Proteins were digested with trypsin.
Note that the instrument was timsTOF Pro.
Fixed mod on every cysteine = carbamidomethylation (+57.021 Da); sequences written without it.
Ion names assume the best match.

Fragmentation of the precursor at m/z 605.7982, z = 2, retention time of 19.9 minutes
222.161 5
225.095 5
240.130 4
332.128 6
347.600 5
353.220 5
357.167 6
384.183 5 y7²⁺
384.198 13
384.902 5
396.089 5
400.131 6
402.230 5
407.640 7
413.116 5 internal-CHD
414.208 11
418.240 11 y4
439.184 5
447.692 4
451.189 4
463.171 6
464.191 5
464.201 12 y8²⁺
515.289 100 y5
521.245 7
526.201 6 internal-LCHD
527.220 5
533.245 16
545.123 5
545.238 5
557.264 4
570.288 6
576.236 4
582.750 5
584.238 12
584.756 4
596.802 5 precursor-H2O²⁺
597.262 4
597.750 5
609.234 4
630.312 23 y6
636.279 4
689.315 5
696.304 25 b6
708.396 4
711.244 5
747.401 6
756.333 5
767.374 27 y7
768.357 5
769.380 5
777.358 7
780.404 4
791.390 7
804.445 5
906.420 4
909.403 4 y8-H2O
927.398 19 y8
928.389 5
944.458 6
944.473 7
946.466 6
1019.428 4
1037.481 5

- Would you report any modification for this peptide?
  Negative.

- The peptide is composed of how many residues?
  A total of 11 residues.

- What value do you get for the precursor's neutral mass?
  It comes to 1209.582 Da, via (m/z − 1.00728) × 2.

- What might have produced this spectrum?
  GLLCHDPVGSR, probability 99%

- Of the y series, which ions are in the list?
  y4, y5, y6, y7 and y8.

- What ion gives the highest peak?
  The m/z 515.289 peak is y5, meaning the last 5 residues (PVGSR), charge 1+.

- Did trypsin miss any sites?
  Missed sites: 0.